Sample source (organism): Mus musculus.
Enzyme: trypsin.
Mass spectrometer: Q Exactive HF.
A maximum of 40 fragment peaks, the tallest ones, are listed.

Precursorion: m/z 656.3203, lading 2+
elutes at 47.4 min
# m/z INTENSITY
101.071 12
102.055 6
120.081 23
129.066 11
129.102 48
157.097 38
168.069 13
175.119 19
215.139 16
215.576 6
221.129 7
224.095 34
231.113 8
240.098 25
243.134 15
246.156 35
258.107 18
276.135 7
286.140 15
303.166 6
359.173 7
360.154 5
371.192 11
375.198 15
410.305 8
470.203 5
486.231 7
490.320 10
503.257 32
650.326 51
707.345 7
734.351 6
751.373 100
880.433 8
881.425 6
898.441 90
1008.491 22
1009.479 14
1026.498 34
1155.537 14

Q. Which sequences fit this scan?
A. {"[Carbamyl]-LEQFTFQEAR": "90%"}

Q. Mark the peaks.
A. 175.119: y1, 246.156: y2, 375.198: y3, 503.257: y4, 650.326: y5, 751.373: y6, 898.441: y7, 1026.498: y8, 1155.537: y9, 157.097: b1, 286.140: b2, 486.231: y4-NH3, 734.351: y6-NH3, 880.433: y7-H2O, 1008.491: y8-H2O, 1009.479: y8-NH3, 129.102: a1, 240.098: int EQ-H2O, 258.107: int EQ, 276.135: int QF, 101.071: imm(Q), 102.055: imm(E), 120.081: imm(F)

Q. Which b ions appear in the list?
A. b1 and b2.

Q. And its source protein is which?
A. Aggrecan core protein (Acan, Q61282), residues 595 to 604.